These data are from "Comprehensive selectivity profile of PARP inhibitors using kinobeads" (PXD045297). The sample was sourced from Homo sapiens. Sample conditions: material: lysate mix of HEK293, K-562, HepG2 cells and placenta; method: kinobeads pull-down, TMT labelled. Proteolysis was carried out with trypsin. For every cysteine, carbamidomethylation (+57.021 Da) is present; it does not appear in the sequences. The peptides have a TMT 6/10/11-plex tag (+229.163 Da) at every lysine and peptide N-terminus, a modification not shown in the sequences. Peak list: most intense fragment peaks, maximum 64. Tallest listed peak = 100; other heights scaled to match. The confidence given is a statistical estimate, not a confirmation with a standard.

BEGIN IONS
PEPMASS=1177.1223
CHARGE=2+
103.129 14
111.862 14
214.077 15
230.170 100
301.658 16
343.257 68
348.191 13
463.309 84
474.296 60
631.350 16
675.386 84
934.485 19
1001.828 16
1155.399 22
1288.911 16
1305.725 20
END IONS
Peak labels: 463.309 y2 +SK | 675.386 y4 +PD | 1305.725 y10 | 343.257 b1 +I | 474.296 b2 +M | 348.191 FSL internal | 631.350 PSVFSL internal | 230.170 intact tag
Ranking:
1) IMVGSTDDPSVFSLPDSK (90%)
Modifications: only the fixed ones
Elemental formula: C98[13C]8H171N21[15N]2O34S
Precursor mass error: +0.5 ppm
Bonds covered: 5 of 17
Protein match: 5'-AMP-activated protein kinase subunit beta-2 (PRKAB2, O43741)
Taxon: Homo sapiens
Order not fixed by the main ion series: V3-D8, P9-L14, P15-D16, S17-K18